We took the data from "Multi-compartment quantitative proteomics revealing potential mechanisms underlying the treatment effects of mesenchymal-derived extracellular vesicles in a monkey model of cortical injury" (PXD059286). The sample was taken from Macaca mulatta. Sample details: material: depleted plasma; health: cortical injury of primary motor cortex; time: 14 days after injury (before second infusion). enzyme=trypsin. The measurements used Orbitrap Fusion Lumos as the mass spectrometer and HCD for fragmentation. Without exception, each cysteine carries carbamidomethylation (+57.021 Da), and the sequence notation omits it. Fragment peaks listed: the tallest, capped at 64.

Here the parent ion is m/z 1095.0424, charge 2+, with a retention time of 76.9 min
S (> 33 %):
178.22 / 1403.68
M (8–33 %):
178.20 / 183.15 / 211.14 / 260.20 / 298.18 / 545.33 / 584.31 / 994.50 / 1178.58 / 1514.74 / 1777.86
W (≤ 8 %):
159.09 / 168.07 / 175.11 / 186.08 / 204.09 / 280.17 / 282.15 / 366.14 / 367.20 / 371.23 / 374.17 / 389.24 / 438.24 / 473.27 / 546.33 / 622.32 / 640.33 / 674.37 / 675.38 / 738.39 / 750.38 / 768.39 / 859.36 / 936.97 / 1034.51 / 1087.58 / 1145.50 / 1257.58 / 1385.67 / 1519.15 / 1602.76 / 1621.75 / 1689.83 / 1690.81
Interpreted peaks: 260.20 = y2, 389.24 = y3, 545.33 = y5, 674.37 = y6, 1034.51 = y9, 1178.58 = y11, 1403.68 = y13, 1602.76 = y15, 1689.83 = y16, 371.23 = y3-H2O, 1385.67 = y13-H2O, 1514.74 = y14-NH3, 936.97 = y18-NH3(2+), 282.15 = b3-H2O, 640.33 = b7-H2O, 768.39 = b8-H2O, 994.50 = b10-NH3, 175.11 = a2, 183.15 = int(PL-CO), 211.14 = int(PL), 280.17 = int(PLS-H2O), 298.18 = int(PLS), 374.17 = int(SSAQ), 584.31 = int(PLSSAQ)
First choice: TTPLSSAQPQGSCSLEGVEIK
Reliability: 90%
Chemical formula: C91H153N25O35S
Precursor mass error: +1.0 ppm
Share of listed intensity explained: 62%
Bond coverage: 9 of 20
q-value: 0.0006
Observed mass: 2188.070 Da
Termini: one end was not made by the enzyme
Order not fixed by the main ion series: T1-S5, A7-Q8, P9-Q10, G11-S12, C13-L15, G17-V18, I20-K21